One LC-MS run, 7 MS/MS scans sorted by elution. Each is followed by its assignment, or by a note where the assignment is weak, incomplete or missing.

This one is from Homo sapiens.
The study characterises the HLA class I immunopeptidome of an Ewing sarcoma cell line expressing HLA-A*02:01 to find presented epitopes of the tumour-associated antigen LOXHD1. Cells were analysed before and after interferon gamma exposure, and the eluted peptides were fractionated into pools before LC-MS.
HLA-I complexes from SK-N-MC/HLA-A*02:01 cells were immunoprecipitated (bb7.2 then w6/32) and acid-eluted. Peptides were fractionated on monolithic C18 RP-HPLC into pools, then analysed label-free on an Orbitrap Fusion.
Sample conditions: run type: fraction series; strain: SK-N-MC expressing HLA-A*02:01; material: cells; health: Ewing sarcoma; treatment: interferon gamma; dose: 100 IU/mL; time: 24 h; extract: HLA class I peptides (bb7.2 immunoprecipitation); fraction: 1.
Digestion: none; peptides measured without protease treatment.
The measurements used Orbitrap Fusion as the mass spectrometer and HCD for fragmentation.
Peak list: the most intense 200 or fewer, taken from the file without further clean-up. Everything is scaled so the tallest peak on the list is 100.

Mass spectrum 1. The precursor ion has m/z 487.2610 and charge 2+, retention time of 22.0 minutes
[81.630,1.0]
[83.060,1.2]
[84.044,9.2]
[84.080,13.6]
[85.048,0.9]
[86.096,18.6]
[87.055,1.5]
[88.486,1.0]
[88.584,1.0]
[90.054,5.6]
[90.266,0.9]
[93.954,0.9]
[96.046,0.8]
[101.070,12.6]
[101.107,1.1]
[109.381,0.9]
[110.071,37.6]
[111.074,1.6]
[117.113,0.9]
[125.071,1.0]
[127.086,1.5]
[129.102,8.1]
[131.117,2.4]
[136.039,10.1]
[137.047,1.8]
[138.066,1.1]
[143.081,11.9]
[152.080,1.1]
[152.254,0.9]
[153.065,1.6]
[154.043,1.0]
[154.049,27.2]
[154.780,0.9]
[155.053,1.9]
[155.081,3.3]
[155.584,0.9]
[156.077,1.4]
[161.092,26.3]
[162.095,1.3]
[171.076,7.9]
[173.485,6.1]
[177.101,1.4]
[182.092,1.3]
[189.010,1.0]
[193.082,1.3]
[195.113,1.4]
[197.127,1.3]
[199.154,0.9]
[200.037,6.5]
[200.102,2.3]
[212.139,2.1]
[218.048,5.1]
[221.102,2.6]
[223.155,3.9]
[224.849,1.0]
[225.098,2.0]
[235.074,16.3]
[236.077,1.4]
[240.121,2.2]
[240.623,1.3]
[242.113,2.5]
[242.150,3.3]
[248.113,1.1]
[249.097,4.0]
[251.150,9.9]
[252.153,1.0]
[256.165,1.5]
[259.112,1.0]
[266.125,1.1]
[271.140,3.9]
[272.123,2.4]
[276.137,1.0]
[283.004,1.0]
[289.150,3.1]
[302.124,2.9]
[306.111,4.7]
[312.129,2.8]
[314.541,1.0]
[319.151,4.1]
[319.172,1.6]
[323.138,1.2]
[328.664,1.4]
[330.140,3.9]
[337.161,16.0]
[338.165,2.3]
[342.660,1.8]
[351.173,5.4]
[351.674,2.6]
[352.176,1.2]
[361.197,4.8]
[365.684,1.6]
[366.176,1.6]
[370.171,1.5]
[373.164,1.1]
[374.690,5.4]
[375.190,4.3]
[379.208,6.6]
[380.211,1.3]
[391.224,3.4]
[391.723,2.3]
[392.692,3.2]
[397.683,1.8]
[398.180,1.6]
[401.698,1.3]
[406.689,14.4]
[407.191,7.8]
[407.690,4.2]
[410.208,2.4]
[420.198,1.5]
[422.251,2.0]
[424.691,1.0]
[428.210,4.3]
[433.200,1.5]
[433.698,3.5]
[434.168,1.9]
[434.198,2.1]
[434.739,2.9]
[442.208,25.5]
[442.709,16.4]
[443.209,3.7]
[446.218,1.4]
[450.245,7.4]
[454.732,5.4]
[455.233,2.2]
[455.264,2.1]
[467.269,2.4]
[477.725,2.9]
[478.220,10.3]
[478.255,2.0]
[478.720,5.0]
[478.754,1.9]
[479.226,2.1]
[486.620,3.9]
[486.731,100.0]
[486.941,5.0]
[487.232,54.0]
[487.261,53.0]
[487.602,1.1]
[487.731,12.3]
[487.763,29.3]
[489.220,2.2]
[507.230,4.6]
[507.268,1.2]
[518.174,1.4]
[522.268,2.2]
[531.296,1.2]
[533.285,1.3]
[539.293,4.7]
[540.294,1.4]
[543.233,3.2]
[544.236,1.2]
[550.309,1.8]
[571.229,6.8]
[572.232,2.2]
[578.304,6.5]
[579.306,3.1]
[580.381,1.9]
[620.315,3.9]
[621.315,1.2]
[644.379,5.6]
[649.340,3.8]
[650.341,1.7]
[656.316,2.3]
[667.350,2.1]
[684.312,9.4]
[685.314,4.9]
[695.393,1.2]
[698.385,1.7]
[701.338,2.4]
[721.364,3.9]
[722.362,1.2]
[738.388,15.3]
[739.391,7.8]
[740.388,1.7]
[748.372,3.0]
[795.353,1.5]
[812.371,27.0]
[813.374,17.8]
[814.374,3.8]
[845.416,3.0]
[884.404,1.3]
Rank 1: KM[Oxidation]IAAIHSS (35%)
Explained peaks: 193.082 is y2 +SS, 330.140 is y3 +H, 698.385 is y7, 845.416 is y8 +M[Oxidation], 276.137 is b2 +KM[Oxidation], 531.296 is b5 +IAA, 644.379 is b6 +I, 391.224 is b7++ +H, 434.739 is b8++ +S, 312.129 is y3-H2O, 212.139 is b2-CH4SO, 259.112 is b2-NH3, 580.381 is b6-CH4SO, 101.107 is a1, 455.264 is precursor-CH4SO++, 478.255 is precursor-H2O++, 487.261 is precursor++, 84.080 is immonium K-NH3, 86.096 is immonium L/I, 110.071 is immonium H, 111.074 is immonium H iso1, 391.723 is b7++ iso1, 478.754 is precursor-H2O++ iso1, 487.763 is precursor++ iso1
Another precursor seems to contribute: SM[Oxidation]AQHLQAA [z=2] - 90.054 is y1, 161.092 is y2, 235.074 is b2, 289.150 is y3, 306.111 is b3, 434.168 is b4, 539.293 is y5, 571.229 is b5, 667.350 is y6, 684.312 is b6, 738.388 is y7, 812.371 is b7

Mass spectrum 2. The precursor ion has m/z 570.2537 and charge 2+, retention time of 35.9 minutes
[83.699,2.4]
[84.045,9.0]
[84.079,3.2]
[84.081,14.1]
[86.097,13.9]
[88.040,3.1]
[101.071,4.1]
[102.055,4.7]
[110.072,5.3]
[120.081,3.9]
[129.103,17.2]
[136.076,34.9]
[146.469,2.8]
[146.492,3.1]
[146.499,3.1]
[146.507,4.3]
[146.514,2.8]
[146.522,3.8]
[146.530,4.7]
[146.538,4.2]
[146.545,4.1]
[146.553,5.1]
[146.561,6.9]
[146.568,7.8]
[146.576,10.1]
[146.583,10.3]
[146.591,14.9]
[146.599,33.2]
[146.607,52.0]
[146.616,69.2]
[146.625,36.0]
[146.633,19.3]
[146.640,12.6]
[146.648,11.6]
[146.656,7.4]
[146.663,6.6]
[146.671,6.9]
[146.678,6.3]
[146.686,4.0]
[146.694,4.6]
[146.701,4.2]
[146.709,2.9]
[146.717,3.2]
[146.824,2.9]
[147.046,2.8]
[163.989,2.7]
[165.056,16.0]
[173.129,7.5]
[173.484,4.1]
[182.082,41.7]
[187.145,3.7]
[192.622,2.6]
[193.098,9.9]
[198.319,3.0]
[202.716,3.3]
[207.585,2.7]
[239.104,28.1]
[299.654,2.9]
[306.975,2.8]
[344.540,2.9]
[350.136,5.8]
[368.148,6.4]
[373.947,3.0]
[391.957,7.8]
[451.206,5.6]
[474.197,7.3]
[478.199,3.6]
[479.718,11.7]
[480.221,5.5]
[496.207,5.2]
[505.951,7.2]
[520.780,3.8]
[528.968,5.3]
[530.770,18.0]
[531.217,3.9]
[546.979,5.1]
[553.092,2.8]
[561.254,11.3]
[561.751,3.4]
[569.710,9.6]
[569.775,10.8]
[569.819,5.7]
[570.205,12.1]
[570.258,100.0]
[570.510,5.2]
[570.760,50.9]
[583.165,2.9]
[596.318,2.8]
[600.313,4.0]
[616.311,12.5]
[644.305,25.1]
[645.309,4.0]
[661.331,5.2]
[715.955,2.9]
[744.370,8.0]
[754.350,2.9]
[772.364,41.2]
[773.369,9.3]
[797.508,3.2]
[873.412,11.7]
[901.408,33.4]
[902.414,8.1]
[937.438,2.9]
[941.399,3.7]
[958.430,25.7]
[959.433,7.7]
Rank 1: DSDRGLQEGY (98%)
Taxon: Homo sapiens
Explained peaks: 182.082 is y1 +Y, 239.104 is y2 +G, 368.148 is y3 +E, 496.207 is y4 +Q, 937.438 is y8, 474.197 is b4, 531.217 is b5 +G, 644.305 is b6 +L, 772.364 is b7 +Q, 901.408 is b8 +E, 451.206 is b8++, 958.430 is b9 +G, 479.718 is b9++, 350.136 is y3-H2O, 478.199 is y4-H2O, 754.350 is b7-H2O, 941.399 is b9-NH3, 88.040 is a1, 616.311 is a6, 744.370 is a7, 873.412 is a8, 561.254 is precursor-H2O++, 570.258 is precursor++, 84.045 is immonium E-H2O, 86.097 is immonium L/I, 101.071 is immonium Q, 102.055 is immonium E, 136.076 is immonium Y, 480.221 is b9++ iso1, 561.751 is precursor-H2O++ iso1, 570.760 is precursor++ iso1, 645.309 is b6 iso1, 773.369 is b7 iso1, 902.414 is b8 iso1, 959.433 is b9 iso1

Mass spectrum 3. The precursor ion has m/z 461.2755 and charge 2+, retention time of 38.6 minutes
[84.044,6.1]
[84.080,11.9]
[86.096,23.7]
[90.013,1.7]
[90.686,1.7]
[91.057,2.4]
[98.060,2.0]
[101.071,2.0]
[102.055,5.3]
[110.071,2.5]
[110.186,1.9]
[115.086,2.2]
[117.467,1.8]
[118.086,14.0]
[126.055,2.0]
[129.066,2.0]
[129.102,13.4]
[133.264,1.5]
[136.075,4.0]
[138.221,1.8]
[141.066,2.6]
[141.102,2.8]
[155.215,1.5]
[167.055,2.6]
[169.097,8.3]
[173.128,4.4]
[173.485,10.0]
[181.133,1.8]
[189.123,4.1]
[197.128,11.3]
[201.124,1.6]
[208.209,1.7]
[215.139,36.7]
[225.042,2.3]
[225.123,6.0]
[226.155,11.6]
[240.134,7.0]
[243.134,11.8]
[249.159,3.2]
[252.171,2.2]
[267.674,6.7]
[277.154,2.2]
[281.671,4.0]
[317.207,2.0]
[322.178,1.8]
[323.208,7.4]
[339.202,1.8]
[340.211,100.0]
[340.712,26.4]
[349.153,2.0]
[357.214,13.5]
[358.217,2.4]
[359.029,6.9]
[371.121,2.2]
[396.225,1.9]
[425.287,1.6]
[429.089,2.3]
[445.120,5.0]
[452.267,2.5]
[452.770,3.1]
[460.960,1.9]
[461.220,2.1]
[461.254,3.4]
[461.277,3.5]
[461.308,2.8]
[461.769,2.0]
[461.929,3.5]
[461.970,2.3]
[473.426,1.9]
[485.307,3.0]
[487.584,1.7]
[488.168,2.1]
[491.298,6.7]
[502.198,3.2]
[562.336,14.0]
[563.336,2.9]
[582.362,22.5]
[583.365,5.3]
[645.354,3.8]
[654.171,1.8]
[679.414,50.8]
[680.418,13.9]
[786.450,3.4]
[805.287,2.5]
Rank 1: ELPPKPAAV (95%)
Taxon: Homo sapiens
Explained peaks: 118.086 is y1 +V, 189.123 is y2 +A, 357.214 is y4 +PA, 485.307 is y5 +K, 582.362 is y6 +P, 679.414 is y7 +P, 340.211 is y7++, 243.134 is b2 +EL, 339.202 is y4-H2O, 225.123 is b2-H2O, 322.178 is b3-H2O, 645.354 is b6-NH3, 786.450 is b8-H2O, 102.055 is a1, 215.139 is a2, 452.267 is precursor-H2O++, 461.277 is precursor++, 141.102 is internal PA-CO, 169.097 is internal PA, 226.155 is internal PK, 240.134 is internal PAA, 323.208 is internal PPK, 491.298 is internal PPKPA, 562.336 is internal PPKPAA, 84.044 is immonium E-H2O, 84.080 is immonium K-NH3, 86.096 is immonium L/I, 340.712 is y7++ iso1, 358.217 is y4 iso1, 563.336 is internal PPKPAA iso1, 583.365 is y6 iso1, 680.418 is y7 iso1

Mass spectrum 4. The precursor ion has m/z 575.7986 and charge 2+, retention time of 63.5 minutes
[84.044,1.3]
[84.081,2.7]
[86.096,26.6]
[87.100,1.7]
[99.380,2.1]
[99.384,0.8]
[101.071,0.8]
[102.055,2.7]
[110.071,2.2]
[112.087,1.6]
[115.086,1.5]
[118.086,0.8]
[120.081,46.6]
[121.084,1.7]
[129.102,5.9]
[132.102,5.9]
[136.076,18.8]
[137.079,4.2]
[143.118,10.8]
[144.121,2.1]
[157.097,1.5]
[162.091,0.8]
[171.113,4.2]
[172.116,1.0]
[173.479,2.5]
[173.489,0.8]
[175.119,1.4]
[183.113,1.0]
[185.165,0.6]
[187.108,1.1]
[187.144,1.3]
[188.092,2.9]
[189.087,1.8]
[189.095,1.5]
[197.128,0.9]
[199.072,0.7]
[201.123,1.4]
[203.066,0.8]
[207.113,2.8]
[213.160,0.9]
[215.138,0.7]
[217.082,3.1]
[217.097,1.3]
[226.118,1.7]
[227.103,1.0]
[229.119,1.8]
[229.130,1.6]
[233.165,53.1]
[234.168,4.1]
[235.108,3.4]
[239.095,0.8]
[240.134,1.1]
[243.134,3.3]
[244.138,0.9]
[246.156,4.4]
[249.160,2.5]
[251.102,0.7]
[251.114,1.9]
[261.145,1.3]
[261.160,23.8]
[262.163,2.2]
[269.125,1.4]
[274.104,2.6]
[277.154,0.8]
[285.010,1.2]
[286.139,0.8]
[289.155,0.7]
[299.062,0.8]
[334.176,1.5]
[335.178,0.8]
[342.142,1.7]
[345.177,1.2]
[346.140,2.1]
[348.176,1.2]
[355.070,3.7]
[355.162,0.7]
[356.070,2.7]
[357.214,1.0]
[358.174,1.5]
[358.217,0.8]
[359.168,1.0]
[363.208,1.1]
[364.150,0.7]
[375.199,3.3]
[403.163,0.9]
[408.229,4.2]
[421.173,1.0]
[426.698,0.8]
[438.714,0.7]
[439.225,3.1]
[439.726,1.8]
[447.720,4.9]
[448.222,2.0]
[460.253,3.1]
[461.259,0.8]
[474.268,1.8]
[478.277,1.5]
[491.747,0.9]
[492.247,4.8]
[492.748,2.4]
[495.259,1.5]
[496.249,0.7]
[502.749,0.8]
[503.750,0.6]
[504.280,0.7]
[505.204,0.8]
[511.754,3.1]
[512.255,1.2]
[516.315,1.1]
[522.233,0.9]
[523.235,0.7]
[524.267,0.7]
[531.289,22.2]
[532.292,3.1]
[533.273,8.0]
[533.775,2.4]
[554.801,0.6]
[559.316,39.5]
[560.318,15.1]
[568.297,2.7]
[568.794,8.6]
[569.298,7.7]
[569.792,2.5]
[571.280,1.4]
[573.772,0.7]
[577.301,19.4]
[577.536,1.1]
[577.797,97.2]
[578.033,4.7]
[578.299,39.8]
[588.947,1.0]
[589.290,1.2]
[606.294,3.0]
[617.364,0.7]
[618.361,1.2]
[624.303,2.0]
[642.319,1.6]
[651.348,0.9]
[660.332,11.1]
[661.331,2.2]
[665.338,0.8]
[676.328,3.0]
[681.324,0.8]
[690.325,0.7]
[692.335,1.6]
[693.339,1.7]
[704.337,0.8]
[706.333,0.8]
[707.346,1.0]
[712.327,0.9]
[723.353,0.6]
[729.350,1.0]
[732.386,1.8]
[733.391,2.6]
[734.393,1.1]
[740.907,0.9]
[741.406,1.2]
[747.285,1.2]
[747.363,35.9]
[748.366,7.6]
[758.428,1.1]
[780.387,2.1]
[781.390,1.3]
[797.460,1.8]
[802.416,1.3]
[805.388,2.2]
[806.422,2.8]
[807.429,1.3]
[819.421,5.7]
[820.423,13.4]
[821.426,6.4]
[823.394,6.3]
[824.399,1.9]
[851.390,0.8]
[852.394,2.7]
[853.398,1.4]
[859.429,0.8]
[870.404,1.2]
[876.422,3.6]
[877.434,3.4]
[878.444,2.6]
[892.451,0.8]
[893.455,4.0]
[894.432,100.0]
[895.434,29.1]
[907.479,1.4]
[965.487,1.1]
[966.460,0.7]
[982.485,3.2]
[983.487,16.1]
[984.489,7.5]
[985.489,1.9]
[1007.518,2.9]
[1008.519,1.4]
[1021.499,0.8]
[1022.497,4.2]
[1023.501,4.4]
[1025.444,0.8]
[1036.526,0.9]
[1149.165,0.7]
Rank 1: unknown

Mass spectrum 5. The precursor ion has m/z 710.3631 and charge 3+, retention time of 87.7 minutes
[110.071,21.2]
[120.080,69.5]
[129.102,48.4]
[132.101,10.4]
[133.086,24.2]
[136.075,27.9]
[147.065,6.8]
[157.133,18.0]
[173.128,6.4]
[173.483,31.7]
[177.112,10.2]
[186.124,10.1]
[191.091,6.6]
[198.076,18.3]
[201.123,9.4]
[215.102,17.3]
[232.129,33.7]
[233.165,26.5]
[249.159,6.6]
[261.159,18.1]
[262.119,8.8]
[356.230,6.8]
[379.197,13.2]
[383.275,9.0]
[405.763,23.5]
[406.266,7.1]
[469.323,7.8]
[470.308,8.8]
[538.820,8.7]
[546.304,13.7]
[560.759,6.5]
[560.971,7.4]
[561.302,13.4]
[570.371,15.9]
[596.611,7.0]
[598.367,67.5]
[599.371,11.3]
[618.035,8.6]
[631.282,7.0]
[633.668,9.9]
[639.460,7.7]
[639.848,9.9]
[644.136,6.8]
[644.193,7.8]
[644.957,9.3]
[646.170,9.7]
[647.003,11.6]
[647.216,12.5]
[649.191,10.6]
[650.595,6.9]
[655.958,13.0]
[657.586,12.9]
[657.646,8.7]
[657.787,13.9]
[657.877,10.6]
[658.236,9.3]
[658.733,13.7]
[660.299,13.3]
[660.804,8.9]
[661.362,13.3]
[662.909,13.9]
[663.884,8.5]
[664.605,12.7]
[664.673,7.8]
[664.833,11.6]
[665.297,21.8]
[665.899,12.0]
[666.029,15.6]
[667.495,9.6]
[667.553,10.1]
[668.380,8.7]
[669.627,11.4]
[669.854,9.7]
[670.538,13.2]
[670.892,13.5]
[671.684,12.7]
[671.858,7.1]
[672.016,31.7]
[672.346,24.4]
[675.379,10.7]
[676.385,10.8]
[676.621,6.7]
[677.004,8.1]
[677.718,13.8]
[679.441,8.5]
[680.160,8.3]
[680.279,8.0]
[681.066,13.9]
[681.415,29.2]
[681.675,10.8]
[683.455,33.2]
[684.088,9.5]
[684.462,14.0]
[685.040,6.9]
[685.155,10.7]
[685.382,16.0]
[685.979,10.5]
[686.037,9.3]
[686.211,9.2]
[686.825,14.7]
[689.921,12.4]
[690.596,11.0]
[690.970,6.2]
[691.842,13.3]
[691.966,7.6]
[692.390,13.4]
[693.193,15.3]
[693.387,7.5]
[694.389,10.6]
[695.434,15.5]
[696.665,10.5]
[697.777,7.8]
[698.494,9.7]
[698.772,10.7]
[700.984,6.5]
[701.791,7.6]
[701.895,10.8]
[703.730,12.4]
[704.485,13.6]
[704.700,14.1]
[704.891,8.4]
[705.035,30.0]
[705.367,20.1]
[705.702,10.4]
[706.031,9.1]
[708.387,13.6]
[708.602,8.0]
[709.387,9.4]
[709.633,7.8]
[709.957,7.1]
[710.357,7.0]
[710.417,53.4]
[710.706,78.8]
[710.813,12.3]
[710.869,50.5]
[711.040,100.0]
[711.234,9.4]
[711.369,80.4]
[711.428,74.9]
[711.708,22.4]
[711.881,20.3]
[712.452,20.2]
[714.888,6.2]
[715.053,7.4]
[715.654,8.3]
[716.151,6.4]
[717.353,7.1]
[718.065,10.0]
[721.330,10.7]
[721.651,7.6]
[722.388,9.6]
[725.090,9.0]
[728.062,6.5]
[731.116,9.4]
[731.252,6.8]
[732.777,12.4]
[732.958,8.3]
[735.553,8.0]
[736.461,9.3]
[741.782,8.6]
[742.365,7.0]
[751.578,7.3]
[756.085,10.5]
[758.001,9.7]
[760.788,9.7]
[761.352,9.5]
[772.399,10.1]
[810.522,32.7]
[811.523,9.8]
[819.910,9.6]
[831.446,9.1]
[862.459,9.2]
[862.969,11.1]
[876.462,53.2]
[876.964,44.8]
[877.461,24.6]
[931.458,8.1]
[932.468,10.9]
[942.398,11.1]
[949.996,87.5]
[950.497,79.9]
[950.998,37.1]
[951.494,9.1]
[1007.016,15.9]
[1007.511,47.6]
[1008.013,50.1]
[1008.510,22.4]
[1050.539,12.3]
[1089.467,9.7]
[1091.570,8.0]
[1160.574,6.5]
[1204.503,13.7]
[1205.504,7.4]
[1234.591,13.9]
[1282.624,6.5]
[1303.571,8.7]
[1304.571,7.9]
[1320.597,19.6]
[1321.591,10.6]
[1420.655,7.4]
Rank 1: not identified

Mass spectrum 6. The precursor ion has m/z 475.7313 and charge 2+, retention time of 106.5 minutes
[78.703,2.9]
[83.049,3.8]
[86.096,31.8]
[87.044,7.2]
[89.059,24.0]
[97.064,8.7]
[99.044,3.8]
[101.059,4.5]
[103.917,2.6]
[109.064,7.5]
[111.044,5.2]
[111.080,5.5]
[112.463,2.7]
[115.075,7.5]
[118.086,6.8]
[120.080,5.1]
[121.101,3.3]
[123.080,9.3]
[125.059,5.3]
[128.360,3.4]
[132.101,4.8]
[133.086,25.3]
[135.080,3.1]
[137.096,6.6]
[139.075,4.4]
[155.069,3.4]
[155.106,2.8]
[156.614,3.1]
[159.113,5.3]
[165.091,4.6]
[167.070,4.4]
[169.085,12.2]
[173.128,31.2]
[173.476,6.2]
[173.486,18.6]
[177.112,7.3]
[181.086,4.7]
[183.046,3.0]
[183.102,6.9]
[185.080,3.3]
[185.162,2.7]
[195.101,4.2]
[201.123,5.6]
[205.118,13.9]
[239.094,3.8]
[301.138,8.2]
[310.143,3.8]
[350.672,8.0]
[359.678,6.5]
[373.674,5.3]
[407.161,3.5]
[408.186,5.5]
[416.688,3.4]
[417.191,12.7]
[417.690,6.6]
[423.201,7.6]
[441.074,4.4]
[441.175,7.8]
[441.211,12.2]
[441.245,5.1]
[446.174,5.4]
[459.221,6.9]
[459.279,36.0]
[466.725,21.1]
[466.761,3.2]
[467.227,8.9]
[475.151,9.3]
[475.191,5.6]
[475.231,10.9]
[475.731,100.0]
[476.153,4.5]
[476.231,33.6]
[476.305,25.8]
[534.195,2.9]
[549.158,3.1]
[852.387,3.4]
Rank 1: no peptide assigned

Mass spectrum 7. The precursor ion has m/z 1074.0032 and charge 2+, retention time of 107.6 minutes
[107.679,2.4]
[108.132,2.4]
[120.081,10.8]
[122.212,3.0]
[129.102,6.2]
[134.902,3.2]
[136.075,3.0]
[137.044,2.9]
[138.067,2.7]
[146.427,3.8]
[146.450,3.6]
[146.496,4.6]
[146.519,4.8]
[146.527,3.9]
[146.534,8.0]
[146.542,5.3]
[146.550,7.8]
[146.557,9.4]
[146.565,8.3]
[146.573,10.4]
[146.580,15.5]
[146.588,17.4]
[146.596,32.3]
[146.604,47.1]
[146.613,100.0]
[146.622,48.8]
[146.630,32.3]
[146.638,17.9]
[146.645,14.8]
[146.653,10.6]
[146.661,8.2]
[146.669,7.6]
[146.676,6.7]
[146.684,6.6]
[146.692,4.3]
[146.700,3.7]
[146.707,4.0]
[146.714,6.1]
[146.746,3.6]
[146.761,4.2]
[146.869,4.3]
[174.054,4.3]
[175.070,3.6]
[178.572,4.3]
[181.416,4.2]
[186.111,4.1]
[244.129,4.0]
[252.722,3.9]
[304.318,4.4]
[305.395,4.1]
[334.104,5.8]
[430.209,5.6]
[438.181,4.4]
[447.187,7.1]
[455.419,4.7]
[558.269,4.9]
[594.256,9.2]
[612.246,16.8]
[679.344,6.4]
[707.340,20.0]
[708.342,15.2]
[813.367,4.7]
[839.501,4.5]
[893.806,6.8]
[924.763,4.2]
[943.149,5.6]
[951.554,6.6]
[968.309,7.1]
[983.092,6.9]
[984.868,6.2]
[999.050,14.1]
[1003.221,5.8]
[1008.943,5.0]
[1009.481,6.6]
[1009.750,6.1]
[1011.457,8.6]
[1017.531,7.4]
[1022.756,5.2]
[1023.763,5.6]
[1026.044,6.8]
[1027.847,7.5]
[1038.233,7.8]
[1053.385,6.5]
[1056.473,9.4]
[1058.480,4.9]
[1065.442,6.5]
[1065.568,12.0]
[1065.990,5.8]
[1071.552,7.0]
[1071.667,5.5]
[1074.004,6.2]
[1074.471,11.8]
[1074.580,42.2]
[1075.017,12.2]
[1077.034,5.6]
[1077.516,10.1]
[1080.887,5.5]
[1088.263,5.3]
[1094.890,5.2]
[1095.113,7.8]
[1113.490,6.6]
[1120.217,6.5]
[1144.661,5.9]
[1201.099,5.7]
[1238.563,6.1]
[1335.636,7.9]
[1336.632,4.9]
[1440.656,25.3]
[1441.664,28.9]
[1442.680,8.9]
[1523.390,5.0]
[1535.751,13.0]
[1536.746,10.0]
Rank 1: no peptide assigned